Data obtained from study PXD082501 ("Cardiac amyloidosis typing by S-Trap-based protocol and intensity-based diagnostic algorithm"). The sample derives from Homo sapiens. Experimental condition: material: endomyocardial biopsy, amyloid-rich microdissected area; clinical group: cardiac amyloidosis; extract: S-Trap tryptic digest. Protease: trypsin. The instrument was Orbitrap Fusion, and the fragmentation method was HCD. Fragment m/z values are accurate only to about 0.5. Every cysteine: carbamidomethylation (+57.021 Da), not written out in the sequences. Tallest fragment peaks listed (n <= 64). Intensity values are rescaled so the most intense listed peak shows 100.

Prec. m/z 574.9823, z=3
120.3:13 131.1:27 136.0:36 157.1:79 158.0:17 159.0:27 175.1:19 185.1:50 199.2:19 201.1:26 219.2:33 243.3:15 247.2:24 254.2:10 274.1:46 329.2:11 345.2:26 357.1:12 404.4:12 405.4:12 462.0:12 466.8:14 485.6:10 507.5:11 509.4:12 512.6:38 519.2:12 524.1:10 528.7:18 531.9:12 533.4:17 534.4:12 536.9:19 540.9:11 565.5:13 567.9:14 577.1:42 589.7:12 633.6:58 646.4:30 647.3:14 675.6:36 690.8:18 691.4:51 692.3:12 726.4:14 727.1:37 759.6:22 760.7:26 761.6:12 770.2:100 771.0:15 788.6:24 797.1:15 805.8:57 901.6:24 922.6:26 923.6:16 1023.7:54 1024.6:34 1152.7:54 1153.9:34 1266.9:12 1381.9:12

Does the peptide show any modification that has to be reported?
Yes: methylation on K13.

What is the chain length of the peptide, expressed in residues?
15 residues.

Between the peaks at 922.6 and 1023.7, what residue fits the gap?
The separation is 101.1, consistent with threonine (T) at residue mass 101.0.

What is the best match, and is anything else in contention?
  LASADIETYLLEK[Methyl]SR 85%

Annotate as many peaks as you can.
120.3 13 unknown
131.1 27 unknown
136.0 36 Y immonium
157.1 79 a(2) or y(1)-H2O
158.0 17 unknown
159.0 27 unknown
175.1 19 y(1)
185.1 50 b(2)
199.2 19 unknown
201.1 26 unknown
219.2 33 unknown
243.3 15 unknown
247.2 24 unknown
254.2 10 b(3)-H2O
274.1 46 unknown
329.2 11 unknown
345.2 26 unknown
357.1 12 unknown
404.4 12 y(3)
405.4 12 unknown
462.0 12 y(7)(2+)
466.8 14 unknown
485.6 10 unknown
507.5 11 unknown
509.4 12 unknown
512.6 38 y(8)(2+)
519.2 12 unknown
524.1 10 unknown
528.7 18 unknown
531.9 12 unknown
533.4 17 y(4)
534.4 12 unknown
536.9 19 unknown
540.9 11 unknown
565.5 13 unknown
567.9 14 y(9)-H2O(2+)
577.1 42 y(9)(2+)
589.7 12 unknown
633.6 58 y(10)(2+)
646.4 30 y(5)
647.3 14 y(5)+i
675.6 36 unknown
690.8 18 y(11)(2+)
691.4 51 unknown
692.3 12 unknown
726.4 14 y(12)(2+)
727.1 37 unknown
759.6 22 y(6)
760.7 26 unknown
761.6 12 unknown
770.2 100 y(13)(2+)
771.0 15 unknown
788.6 24 unknown
797.1 15 unknown
805.8 57 y(14)(2+)
901.6 24 unknown
922.6 26 y(7)
923.6 16 y(7)+i
1023.7 54 y(8)
1024.6 34 y(8)+i
1152.7 54 y(9)
1153.9 34 y(9)+i
1266.9 12 unknown
1381.9 12 unknown

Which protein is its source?
Myosin-2 (MYH2, Q9UKX2), residues 261 to 275; number of other genes with the same peptide: 7.